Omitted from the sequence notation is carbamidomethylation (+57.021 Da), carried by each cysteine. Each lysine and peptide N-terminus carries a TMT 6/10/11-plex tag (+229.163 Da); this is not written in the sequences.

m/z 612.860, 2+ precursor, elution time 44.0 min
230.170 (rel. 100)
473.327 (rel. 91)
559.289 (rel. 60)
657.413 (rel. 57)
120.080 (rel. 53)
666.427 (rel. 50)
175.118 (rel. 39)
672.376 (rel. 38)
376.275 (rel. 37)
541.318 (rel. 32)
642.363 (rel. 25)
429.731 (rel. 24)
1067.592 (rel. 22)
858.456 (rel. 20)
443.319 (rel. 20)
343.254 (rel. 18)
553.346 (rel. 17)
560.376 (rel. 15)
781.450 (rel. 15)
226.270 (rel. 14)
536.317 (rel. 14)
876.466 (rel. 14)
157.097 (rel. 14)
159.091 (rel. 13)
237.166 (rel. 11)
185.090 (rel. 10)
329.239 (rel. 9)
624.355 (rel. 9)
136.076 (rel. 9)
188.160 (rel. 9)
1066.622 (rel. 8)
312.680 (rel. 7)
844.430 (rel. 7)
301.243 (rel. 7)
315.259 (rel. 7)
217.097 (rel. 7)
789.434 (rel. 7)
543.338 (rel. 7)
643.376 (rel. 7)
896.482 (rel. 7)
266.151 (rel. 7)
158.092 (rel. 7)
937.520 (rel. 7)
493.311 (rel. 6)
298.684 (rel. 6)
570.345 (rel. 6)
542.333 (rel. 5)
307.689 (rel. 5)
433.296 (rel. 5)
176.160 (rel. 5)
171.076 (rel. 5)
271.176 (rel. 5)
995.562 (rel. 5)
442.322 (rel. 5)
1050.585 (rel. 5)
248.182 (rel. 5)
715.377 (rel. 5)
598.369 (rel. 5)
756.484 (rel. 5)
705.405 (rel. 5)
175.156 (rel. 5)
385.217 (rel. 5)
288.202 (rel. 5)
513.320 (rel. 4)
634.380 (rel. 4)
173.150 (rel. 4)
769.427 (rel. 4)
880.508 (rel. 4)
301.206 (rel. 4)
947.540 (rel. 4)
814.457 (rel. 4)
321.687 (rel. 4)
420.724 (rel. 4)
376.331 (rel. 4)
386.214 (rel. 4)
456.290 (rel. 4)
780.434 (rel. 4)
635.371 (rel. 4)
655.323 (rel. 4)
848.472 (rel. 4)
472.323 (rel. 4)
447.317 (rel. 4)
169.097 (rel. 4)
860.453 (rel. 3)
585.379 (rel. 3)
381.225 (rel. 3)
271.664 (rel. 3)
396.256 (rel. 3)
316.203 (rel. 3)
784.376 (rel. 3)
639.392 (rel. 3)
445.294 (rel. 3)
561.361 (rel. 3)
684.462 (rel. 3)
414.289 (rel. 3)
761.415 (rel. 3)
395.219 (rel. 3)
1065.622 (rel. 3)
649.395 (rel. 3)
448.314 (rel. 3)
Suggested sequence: VDDLPPALR
Probability correct: 99%
Molecular formula: C52[13C]4H94N13[15N]O16; Theoretical neutral mass: 1223.7077 Da; Share of listed intensity explained: 34%; Species: Homo sapiens; Neutral mass: 1223.705 Da
Annotation: y1-NH3 at 158.092 | y1 at 175.118 | whole tag at 230.170 | PPA internal at 266.151 | y2-NH3 at 271.176 | y2 at 288.202 | a1 at 301.243 | b1 at 329.239 | y4 at 456.290 | y5-NH3 at 536.317 | y5 at 553.346 | b3 at 559.289 | y6-NH3 at 649.395 | y6 at 666.427 | b4 at 672.376 | b5 at 769.427 | y7 at 781.450 | b6-H2O at 848.472 | y8 at 896.482 | b7 at 937.520 | b8 at 1050.585

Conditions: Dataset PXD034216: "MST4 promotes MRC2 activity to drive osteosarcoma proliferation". Biological source: Homo sapiens. Experimental condition: strain: SaOS-2; material: osteosarcoma cells; tmt mix: MST4 overexpression and empty vector control, three replicates each. The protease here was trypsin. Measured on Orbitrap Fusion (HCD).